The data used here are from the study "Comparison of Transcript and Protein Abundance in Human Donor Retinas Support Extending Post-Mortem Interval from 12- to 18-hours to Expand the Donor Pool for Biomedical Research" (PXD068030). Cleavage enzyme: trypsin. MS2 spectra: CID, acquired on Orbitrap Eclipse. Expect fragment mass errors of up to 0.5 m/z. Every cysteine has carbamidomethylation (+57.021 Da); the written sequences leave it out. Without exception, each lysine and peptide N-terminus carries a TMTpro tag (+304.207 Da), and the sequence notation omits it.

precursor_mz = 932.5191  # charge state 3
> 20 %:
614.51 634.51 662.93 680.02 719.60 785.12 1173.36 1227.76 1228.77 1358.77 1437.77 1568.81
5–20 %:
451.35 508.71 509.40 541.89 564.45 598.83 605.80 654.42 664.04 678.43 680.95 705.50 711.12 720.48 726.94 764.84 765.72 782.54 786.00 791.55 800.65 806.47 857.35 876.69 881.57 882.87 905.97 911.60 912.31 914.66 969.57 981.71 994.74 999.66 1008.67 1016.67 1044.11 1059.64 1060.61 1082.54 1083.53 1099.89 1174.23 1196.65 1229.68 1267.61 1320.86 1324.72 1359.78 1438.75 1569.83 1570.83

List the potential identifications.
LDCIYLNAGIMPNPQLNIK - confident

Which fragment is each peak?
- 451.35: y1
- 541.89: b6^2
- 564.45: y2
- 614.51: y8^2
- 634.51: b8^2
- 662.93: b9^2
- 678.43: y3
- 680.02: y9^2
- 719.60: b10^2
- 764.84: y11^2
- 785.12: b11^2
- 791.55: y4
- 800.65: y12^2
- 806.47: b4
- 857.35: y13^2
- 881.57: b13-H2O^2
- 969.57: b5
- 999.66: y6-NH3
- 1016.67: y6
- 1059.64: b16^2
- 1082.54: b6
- 1083.53: b6+i
- 1173.36: b18^2
- 1196.65: b7
- 1227.76: y8
- 1228.77: y8+i
- 1267.61: b8
- 1324.72: b9
- 1358.77: y9
- 1359.78: y9+i
- 1437.77: b10
- 1438.75: b10+i
- 1568.81: b11
- 1569.83: b11+i

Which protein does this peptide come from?
3-keto-steroid reductase/17-beta-hydroxysteroid dehydrogenase 7 (HSD17B7, P56937), residues 84 to 102.

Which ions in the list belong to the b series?
b4, b5, b6, b7, b8, b9, b10, b11, b16 and b18.